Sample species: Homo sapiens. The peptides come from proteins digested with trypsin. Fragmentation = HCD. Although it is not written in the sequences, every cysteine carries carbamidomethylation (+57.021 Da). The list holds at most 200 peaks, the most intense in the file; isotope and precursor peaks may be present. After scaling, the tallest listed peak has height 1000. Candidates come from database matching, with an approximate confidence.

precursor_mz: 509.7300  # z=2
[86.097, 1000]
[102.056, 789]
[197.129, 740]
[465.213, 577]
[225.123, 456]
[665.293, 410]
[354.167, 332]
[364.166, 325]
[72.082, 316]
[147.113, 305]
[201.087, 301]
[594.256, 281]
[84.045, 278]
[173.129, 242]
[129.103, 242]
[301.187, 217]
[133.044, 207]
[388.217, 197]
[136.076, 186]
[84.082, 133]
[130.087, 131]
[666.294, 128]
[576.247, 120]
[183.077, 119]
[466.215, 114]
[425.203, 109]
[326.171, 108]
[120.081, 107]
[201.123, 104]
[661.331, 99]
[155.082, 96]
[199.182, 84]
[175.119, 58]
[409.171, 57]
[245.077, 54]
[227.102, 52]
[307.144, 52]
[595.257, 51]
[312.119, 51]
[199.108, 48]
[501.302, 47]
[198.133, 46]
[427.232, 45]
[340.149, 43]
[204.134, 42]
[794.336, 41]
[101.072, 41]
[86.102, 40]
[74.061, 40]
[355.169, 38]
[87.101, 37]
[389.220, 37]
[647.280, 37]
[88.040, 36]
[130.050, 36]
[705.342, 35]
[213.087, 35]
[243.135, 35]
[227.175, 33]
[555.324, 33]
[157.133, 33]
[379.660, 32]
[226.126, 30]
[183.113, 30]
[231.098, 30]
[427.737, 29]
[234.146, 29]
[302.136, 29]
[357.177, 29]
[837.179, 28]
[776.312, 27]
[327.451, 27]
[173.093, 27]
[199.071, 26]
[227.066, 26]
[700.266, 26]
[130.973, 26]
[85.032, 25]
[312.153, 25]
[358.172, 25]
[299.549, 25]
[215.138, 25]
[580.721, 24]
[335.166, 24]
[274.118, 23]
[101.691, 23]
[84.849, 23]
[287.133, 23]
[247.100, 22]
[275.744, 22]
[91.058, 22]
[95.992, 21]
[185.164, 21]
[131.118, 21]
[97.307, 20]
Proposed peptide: (-17.03)-QLEAETGCK
Confidence in the match: 99%
PTMs: cyclisation to pyroglutamate on the N-terminus | Elemental formula: C41H67N11O17S | Error: +1.7 ppm | Cleavages seen: 7 of 8 | Protein: KH domain-containing RNA-binding protein QKI (QKI, Q96PU8) | Protein positions: 112-120 | Species: Homo sapiens | Neutral mass: 1017.445 Da
Ion assignments: 147.113 y1; 307.144 y2; 364.166 y3; 465.213 y4; 594.256 y5; 665.293 y6; 794.336 y7; 225.123 b2; 354.167 b3; 425.203 b4; 129.103 y1-H2O; 130.087 y1-NH3; 576.247 y5-H2O; 647.280 y6-H2O; 84.045 a1; 197.129 a2; 326.171 a3; 173.093 internal-EA-CO; 183.077 internal-EA-H2O; 201.087 internal-EA; 213.087 internal-ET-H2O; 215.138 internal-LE-CO; 231.098 internal-ET; 243.135 internal-LE; 302.136 internal-AET; 74.061 immonium T; 84.082 immonium K-NH3; 86.097 immonium L/I; 101.072 immonium Q; 102.056 immonium E; 133.044 immonium C(cam); 87.101 immonium L/I+i; 198.133 a2+i; 226.126 b2+i; 355.169 b3+i; 466.215 y4+i; 595.257 y5+i; 666.294 y6+i
Probably mixed in: EDLCISPGK/2 at m/z 509.75, with 204.134 y2; 245.077 b2; 301.187 y3; 388.217 y4; 501.302 y5; 661.331 y6